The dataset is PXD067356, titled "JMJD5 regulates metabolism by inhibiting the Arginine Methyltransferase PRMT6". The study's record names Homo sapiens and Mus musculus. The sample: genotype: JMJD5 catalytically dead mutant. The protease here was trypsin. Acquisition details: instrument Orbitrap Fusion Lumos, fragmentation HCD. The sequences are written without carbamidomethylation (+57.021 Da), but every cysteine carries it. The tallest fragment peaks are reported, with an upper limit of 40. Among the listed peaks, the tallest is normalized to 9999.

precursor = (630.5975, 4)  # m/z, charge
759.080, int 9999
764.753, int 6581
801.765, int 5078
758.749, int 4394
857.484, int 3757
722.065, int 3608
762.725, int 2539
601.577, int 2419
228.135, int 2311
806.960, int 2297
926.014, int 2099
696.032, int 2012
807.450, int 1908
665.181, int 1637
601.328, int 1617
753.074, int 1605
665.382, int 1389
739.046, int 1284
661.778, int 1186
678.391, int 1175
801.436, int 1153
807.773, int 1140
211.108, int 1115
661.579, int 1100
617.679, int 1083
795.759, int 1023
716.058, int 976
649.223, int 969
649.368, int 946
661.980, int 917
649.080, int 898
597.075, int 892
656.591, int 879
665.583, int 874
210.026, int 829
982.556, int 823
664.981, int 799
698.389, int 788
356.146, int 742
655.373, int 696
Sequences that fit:
1. VQQAELHTGSLPRIQSTALRGEK, probability 90%
Error: -0.3 ppm | Bonds covered: 8 of 22 | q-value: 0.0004 | Organism: Homo sapiens | Order not fixed by the main ion series: V1-Q2, G9-L11, P12-K23
Assigned peaks: 211.108 b2-NH3; 228.135 b2; 617.679 y17+++; 655.373 y18+++; 678.391 y12++; 698.389 y19+++; 722.065 y20+++; 764.753 y21+++; 806.960 y15++; 857.484 y16++; 926.014 y17++; 982.556 y18++